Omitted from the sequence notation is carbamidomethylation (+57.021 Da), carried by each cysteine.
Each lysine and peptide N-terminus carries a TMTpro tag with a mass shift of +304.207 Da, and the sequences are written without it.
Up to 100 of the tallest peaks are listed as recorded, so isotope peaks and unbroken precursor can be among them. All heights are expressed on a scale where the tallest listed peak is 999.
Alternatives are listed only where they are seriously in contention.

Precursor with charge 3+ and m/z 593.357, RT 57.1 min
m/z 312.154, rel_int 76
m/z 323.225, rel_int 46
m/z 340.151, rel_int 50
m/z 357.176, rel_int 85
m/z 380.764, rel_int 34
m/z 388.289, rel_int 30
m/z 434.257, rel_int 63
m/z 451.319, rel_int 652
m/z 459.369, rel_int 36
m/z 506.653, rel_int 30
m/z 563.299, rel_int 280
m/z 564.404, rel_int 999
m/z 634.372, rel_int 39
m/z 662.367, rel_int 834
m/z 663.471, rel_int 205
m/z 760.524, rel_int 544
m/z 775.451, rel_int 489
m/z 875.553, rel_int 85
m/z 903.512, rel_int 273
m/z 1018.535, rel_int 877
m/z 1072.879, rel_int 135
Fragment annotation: {"312.154": "internal DPV", "357.176": "internal LQD", "380.764": "y4^2", "434.257": "b1", "451.319": "y1", "563.299": "b2", "564.404": "y2", "634.372": "a3", "662.367": "b3", "663.471": "y3", "760.524": "y4", "775.451": "b4", "875.553": "y5", "903.512": "b5", "1018.535": "b6"}
Interpretation: EEVLQDPVLK
Conf.: confident, 99%
Runners-up: nothing close
Molecular formula: C68[13C]14H138N14[15N]4O24
Monoisotopic mass: 1777.0482 Da
Matched intensity: 94%
From protein: Dehydrogenase/reductase SDR family member 1 (DHRS1, Q96LJ7)
Position in protein: 208-217

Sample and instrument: Sample organism: Homo sapiens. Conditions of this sample: run type: fraction series; extract: whole proteome (no phospho-enrichment); tmt channels: vehicle (DMSO) or ALK inhibitor (AL1), monoculture or coculture with fibroblasts, 4 replicates each; fraction: 09. Cleavage enzyme: trypsin. Which instrument? Q Exactive.